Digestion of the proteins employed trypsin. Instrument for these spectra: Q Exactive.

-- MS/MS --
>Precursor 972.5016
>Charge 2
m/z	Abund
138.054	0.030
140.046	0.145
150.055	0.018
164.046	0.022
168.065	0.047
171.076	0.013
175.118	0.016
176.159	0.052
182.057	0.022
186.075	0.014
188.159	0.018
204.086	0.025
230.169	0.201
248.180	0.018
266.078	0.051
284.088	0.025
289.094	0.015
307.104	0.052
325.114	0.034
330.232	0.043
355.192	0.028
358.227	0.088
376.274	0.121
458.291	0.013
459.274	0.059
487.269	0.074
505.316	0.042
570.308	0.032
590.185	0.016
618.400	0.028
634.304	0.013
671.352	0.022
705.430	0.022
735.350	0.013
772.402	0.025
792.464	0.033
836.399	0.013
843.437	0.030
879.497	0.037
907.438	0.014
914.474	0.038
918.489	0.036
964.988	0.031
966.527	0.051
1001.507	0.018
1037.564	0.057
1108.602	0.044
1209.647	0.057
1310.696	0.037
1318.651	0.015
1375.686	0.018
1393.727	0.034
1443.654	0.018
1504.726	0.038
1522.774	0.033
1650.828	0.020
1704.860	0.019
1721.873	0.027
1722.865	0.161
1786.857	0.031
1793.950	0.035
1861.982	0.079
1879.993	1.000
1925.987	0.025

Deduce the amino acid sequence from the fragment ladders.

Precursor record: m/z 972.5016 | charge 2+ | neutral mass 1942.989 Da.

Beginning at water plus a proton (19.018), read the y ions from the C-terminus:
y1 376.274: +357.256 = K(+229.16)
y2 505.316: +129.042 = E
y3 618.400: +113.084 = L/I
y4 705.430: +87.030 = S
y5 792.464: +87.034 = S
y6 879.497: +87.033 = S
y7 966.527: +87.030 = S
y8 1037.564: +71.037 = A
y9 1108.602: +71.038 = A
y10 1209.647: +101.045 = T
y11 1310.696: +101.049 = T
Going from the last y ion to the whole peptide (MH+): 633.30 = a gap that this step does not resolve

The b series goes from the N-terminus, and its starting value is a proton (1.007):
b1 358.227: +357.220 = Q with the terminal +229.16
b2 487.269: +129.042 = E
b3 634.304: +147.035 = M(+15.99)
b4 735.350: +101.046 = T
b5 836.399: +101.049 = T
b6 907.438: +71.039 = A

Peptide matched to the spectrum: [+229.1629]-QEM[+15.9949]TTAASSSSLEK[+229.1629], computed mass 1942.992 Da. The steps do not tell L from I, so the letters chosen there are not shown by the ladders.

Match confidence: 99%
Matched peaks:
230.169: cleaved tag
330.232: a(1)
358.227: b(1)
376.274: y(1)
459.274: a(2)
487.269: b(2)
505.316: y(2)
570.308: b(3)-CH4SO
618.400: y(3)
634.304: b(3)
671.352: b(4)-CH4SO
705.430: y(4)
735.350: b(4)
772.402: b(5)-CH4SO
792.464: y(5)
836.399: b(5)
843.437: b(6)-CH4SO
879.497: y(6)
907.438: b(6)
914.474: b(7)-CH4SO
966.527: y(7)
1001.507: b(8)-CH4SO
1037.564: y(8)
1108.602: y(9)
1209.647: y(10)
1310.696: y(11)
1375.686: b(12)-CH4SO
1393.727: y(12)-CH4SO
1504.726: b(13)-CH4SO
1522.774: y(13)-CH4SO